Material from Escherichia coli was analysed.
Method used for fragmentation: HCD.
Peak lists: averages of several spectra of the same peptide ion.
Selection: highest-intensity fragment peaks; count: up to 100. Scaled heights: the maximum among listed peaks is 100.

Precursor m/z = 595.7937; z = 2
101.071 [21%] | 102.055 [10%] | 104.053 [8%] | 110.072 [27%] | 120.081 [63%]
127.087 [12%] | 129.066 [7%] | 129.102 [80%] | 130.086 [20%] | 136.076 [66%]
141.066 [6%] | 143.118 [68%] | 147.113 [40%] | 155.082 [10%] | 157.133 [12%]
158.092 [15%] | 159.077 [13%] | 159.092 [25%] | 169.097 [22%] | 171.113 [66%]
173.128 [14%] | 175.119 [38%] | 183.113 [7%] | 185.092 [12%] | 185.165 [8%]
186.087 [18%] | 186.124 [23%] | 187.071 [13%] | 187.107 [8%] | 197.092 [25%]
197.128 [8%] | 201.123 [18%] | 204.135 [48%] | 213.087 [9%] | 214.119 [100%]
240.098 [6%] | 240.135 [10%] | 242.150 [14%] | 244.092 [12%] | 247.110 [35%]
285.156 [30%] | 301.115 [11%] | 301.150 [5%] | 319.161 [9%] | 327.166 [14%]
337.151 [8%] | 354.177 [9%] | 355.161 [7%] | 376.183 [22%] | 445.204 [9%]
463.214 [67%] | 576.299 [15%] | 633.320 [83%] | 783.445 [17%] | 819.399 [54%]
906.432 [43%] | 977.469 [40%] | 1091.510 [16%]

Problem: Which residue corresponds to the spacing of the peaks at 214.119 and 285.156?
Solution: Delta = 71.037; match: alanine (A) (residue mass 71.037).

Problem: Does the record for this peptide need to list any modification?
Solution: None.

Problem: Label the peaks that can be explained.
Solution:
147.11: y(1)
204.14: y(2)
319.16: y(3)
376.18: y(4)
463.21: y(5)
576.30: y(6)
633.32: y(7)
819.40: y(8)
906.43: y(9)
977.47: y(10)
1091.51: y(11)
214.12: b(2)
285.16: b(3)
129.10: y(1)-18
130.09: y(1)-17
187.11: y(2)-17
301.15: y(3)-18
445.20: y(5)-18
197.09: b(2)-17
354.18: b(4)-18
355.16: b(4)-17
186.12: a(2)
141.07: internal AS-18
143.12: internal GI-28
158.09: internal NA-28
159.08: internal AS
171.11: internal GI
173.13: internal IS-28
183.11: internal IS-18
186.09: internal NA
201.12: internal IS
159.09: imm W

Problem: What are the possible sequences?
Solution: VNASWGISGDGK - 99%

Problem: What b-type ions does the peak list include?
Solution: b2 and b3.

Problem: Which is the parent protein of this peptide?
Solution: Glycerate 2-kinase (garK, P23524), residues 73 to 84.

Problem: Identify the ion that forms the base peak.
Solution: At m/z 214.119: b(2), corresponding to the first 2 residues (VN), charge 1+.